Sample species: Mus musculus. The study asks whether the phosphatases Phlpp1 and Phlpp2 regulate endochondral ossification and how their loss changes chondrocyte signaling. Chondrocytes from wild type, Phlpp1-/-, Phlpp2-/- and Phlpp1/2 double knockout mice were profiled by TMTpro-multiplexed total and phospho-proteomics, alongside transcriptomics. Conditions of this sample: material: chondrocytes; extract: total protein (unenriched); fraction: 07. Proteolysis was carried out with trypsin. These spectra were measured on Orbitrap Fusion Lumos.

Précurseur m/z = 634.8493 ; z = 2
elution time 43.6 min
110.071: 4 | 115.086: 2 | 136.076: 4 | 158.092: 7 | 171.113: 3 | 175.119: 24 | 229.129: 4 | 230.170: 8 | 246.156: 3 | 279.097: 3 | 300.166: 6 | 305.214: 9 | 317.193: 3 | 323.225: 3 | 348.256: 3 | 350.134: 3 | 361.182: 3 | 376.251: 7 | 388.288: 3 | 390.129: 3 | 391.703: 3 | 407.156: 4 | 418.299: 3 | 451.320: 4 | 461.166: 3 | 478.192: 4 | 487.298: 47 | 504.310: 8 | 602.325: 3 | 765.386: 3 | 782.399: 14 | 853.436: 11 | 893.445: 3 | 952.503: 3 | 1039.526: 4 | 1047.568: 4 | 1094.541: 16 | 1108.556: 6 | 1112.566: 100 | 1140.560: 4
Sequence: [TMTpro]-AQYDAVAAR, secure
Modifications: a TMTpro tag on the N-terminus
Elemental formula: C49[13C]7H90N14[15N]2O17
Matched intensity: 51%
Bond coverage: 8 of 8
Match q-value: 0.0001
Measured neutral mass: 1267.684 Da
Residues the ladder does not order: none
Explained peaks:
175.119	y1
246.156	y2
317.193	y3
487.298	y5
602.325	y6
765.386	y7
893.445	y8
376.251	b1
504.310	b2
782.399	b4
853.436	b5
952.503	b6
158.092	y1-17
229.129	y2-17
300.166	y3-17
348.256	a1
171.113	internal-AV
279.097	internal-YD
350.134	internal-YDA
407.156	internal-QYD
478.192	internal-QYDA
136.076	immonium Y
305.214	whole tag